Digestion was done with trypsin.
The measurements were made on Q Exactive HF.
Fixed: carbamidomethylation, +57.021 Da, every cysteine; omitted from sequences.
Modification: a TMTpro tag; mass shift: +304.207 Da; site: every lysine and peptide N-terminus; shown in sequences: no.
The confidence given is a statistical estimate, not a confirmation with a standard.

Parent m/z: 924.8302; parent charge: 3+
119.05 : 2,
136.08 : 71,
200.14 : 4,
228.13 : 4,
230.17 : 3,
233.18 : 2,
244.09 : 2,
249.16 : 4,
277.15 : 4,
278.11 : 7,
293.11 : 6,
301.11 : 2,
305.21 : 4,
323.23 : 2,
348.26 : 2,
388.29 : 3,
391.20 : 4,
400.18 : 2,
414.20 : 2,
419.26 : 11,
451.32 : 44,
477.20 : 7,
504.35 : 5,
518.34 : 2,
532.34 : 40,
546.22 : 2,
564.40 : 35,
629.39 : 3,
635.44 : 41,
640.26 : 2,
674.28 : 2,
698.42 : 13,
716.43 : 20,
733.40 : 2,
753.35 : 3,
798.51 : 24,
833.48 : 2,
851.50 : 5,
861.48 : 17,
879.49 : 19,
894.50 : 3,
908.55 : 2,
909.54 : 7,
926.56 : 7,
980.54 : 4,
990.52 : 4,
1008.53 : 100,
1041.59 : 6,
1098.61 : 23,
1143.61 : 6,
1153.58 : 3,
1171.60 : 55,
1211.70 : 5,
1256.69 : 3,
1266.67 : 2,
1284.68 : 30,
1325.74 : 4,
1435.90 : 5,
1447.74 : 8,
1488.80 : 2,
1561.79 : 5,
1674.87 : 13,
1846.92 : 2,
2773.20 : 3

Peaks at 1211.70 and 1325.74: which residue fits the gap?
gap=114.04; residue=asparagine (N); residue mass=114.04

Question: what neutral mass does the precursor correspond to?
From (m/z − 1.00728) × 3 we get 2771.469 Da.

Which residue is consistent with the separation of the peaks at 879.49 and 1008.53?
For a gap of 129.04, the match is glutamate (E), with residue mass 129.04.

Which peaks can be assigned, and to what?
[(451.32, "y1 +K"), (564.40, "y2 +L"), (635.44, "y3 +A"), (798.51, "y4 +Y"), (926.56, "y5 +Q"), (1041.59, "y6 +D"), (1098.61, "y7 +G"), (1211.70, "y8 +L"), (1325.74, "y9 +N"), (1488.80, "y10 +Y"), (419.26, "b1 +N"), (532.34, "b2 +L"), (629.39, "b3 +P"), (716.43, "b4 +S"), (879.49, "b5 +Y"), (1008.53, "b6 +E"), (1171.60, "b7 +Y"), (1284.68, "b8 +L"), (1447.74, "b9 +Y"), (1561.79, "b10 +N"), (1674.87, "b11 +L"), (1846.92, "b13 +GD"), (909.54, "y5-NH3"), (698.42, "b4-H2O"), (861.48, "b5-H2O"), (990.52, "b6-H2O"), (1153.58, "b7-H2O"), (1266.67, "b8-H2O"), (504.35, "a2"), (851.50, "a5"), (980.54, "a6"), (1143.61, "a7"), (1256.69, "a8"), (200.14, "int(NL-CO)"), (228.13, "int(NL)"), (244.09, "int(DQ)"), (249.16, "int(YL-CO)"), (277.15, "int(YL)"), (278.11, "int(YN)"), (293.11, "int(YE)"), (301.11, "int(GDQ)"), (391.20, "int(LYN)"), (400.18, "int(NLGD)"), (414.20, "int(LGDQ)"), (477.20, "int(PSYE)"), (640.26, "int(PSYEY)"), (753.35, "int(PSYEYL)"), (136.08, "imm. Y"), (305.21, "intact tag")]

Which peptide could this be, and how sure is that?
1. NLPSYEYLYNLGDQYALK (confidence 0.99)

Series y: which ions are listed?
y1, y2, y3, y4, y5, y6, y7, y8, y9 and y10.

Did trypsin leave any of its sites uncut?
Zero missed sites.